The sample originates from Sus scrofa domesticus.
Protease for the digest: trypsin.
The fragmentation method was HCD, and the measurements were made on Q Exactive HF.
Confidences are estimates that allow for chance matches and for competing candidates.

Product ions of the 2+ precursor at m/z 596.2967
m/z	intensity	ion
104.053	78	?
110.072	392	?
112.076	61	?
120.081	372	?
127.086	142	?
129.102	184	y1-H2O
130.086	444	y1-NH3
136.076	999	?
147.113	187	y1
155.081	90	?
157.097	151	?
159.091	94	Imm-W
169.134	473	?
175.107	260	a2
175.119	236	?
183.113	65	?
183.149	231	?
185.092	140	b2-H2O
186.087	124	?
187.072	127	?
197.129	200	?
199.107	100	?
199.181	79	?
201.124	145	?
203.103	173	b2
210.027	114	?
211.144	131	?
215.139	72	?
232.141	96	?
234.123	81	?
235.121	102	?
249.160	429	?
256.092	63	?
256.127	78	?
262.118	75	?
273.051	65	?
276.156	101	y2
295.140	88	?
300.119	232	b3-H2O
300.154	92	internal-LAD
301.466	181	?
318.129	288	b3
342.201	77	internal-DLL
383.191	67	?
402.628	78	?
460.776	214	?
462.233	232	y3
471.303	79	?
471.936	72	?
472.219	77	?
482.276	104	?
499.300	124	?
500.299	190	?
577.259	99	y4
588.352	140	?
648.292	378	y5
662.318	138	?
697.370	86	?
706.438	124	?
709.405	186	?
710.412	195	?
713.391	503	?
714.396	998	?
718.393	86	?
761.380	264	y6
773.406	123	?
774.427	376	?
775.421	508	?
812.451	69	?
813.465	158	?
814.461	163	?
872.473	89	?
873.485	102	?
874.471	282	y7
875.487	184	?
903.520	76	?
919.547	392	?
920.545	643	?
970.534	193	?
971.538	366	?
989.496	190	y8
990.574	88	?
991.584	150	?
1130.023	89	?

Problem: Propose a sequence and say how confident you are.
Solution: TTDLLADWEK, 99%